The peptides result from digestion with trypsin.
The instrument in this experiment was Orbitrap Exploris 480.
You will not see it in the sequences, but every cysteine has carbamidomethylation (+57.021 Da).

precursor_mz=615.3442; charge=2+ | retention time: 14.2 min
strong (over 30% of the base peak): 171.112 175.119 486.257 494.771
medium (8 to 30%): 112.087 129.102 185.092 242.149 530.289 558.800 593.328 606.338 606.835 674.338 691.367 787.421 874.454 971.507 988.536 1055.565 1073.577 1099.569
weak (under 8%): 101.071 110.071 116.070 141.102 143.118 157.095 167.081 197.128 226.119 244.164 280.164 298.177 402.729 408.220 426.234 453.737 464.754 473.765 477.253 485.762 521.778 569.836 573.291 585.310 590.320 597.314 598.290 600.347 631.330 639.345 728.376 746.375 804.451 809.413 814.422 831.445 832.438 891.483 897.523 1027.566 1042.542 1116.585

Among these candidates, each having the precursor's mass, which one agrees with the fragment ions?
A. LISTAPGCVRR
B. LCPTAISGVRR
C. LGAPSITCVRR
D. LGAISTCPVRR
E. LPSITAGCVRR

C = LGAPSITCVRR.

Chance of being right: 0.99
Identified fragments:
m/z 112.087: Imm-R-NH3
m/z 143.118: a2
m/z 157.095: int PS-CO
m/z 167.081: int PS-H2O
m/z 171.112: b2
m/z 175.119: y1
m/z 185.092: int PS
m/z 226.119: int GAP
m/z 242.149: b3
m/z 280.164: int PSI-H2O
m/z 298.177: int PSI
m/z 402.729: y6++
m/z 408.220: b5-H2O
m/z 426.234: b5
m/z 485.762: y8-H2O++
m/z 486.257: y8-NH3++
m/z 494.771: y8++
m/z 521.778: y9-NH3++
m/z 530.289: y9++
m/z 558.800: y10++
m/z 573.291: y4-NH3
m/z 590.320: y4
m/z 606.338: p-H2O++
m/z 606.835: p-H2O++ isotope
m/z 674.338: y5-NH3
m/z 691.367: y5
m/z 787.421: y6-NH3
m/z 804.451: y6
m/z 874.454: y7-NH3
m/z 891.483: y7
m/z 971.507: y8-NH3
m/z 988.536: y8
m/z 1027.566: a10
m/z 1042.542: y9-NH3
m/z 1055.565: b10
m/z 1099.569: y10-NH3
m/z 1116.585: y10